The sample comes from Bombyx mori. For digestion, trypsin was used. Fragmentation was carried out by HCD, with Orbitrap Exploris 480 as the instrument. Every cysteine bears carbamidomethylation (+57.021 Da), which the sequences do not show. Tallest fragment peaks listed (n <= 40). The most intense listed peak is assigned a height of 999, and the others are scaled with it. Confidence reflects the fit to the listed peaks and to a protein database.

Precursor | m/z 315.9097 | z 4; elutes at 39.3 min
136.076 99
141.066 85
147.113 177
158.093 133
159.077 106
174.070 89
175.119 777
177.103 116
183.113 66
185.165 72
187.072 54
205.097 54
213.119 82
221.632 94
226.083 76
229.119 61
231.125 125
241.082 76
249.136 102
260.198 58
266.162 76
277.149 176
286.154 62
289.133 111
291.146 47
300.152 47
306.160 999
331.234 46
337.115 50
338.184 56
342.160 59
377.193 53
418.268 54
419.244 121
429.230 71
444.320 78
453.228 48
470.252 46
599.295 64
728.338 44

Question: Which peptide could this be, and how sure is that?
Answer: KHGFEENLMR 99%

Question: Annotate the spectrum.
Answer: 175.12: y1, 306.16: y2, 419.24: y3, 266.16: b2, 470.25: b4, 599.30: b5, 300.15: b5++, 728.34: b6, 158.09: y1-NH3, 289.13: y2-NH3, 249.14: b2-NH3, 453.23: b4-NH3, 291.15: b5-H2O++, 177.10: internal-GF-CO, 205.10: internal-GF

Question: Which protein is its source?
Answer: Lysozyme (P48816), residues 32 to 41.

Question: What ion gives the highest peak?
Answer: Peak at m/z 306.160, assigned y2: the last 2 residues (MR), charge 1+.

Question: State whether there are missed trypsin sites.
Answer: 1: after K1.